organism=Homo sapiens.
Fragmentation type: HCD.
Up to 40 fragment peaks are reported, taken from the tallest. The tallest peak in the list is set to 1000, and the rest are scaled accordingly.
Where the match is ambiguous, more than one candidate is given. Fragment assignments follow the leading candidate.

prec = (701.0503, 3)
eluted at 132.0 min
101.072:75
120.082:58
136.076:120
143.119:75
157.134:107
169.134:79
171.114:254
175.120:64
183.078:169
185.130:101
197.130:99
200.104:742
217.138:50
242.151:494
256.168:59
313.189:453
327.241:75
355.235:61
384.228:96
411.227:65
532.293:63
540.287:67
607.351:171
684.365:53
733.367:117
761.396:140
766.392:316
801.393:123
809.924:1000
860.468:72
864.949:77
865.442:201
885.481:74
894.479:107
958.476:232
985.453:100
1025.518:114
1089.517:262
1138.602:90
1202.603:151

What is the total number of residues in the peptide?
Its length is 19 residues.

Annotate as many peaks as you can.
y_1 +R = 175.12, y_4 +PYP = 532.29, y_6 +SN = 733.37, y_8 +HD = 985.45, y_13++ = 761.40, y_14++ +P = 809.92, b_2 +VA = 171.11, b_3 +A = 242.15, b_4 +L = 355.24, y_15-H2O++ = 864.95, y_15-NH3++ = 865.44, a_2 = 143.12, a_4 = 327.24, internal-AL-CO = 157.13, internal-PV-CO = 169.13, internal-AL = 185.13, internal-PV = 197.13, internal-AAL = 256.17, internal-ALQ = 313.19, internal-AALQ = 384.23, Imm-Q = 101.07, Imm-Y = 136.08

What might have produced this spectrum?
VAALQPPVVQLHDSNPYPR - 0.99